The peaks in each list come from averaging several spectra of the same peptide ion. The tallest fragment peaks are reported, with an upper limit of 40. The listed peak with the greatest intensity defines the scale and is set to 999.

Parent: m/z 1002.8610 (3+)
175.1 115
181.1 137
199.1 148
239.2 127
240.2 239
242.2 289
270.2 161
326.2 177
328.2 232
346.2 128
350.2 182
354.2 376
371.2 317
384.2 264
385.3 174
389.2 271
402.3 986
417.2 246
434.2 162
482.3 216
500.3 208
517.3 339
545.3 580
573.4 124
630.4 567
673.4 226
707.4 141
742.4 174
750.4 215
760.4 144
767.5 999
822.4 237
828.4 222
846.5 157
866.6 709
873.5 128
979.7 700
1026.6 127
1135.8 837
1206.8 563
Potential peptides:
  Q[-17.0265]ELQKPDGFQSLTPTFAGVLVHIDNLR 99%
PTMs: cyclisation to pyroglutamate on Q1 | Elemental formula: C136H212N36O41 | Monoisotopic mass: 3005.5611 Da | Share of listed intensity explained: 64% | Stretches of unproven order: Q1-Q4, K5-P6, G8-F9, Q10-F16, G18-V19, N25-L26
Labelled peaks:
y6 767.5
y3 402.3
y10 1135.8
y7 866.6
y8 979.7
y5 630.4
y11 1206.8
b3 or b6^2 354.2
y4 517.3
y6^2 or y3-H2O 384.2
b7 822.4
b4 482.3
y6-NH3 750.4
y4-NH3 500.3
a3 326.2
y2-H2O 270.2
b6 707.4
b9 1026.6
y1 175.1

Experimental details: Sample organism: Rattus norvegicus. Ion dissociation was performed by CID. MS2 resolution: low (0.5 m/z tolerance).